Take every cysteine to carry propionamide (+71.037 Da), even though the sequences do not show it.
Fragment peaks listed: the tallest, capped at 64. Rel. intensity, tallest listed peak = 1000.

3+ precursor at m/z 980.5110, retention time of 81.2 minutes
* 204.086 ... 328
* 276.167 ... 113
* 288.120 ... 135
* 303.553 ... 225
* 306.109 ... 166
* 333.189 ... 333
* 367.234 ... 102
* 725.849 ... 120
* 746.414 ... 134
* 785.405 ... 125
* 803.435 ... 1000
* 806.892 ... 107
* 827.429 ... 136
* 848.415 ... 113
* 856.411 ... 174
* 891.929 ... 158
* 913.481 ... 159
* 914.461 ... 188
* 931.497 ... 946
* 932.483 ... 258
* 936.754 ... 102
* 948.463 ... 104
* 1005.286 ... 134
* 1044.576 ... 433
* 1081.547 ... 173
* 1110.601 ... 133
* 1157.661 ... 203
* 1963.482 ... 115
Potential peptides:
1. EASEAELGLVHSPEYVALLQGTQALGTR - 90%
Chemical formula: C128H207N35O44
Monoisotopic mass: 2938.5036 Da
Precursor mass error: +2.6 ppm
Backbone bonds with an ion: 9 of 27
Precursor neutral mass: 2938.511 Da
Peak identities:
276.167,y2
288.120,b3
333.189,y3
746.414,y7
803.435,y8
856.411,b16++
891.929,b17++
913.481,y9-H2O
914.461,y9-NH3
931.497,y9
948.463,b18++
1044.576,y10
1157.661,y11

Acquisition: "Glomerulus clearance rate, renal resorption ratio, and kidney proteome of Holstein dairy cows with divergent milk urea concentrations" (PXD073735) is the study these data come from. Sample source (organism): Bos taurus. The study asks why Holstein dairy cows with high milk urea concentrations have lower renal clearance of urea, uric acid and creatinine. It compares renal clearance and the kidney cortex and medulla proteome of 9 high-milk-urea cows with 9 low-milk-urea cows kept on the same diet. Experimental condition: strain: German Holstein; material: kidney cortex and medulla; medium: total mixed ration, 15% crude protein. Proteins were proteolysed with trypsin. Mass spectrometer: Q Exactive HF.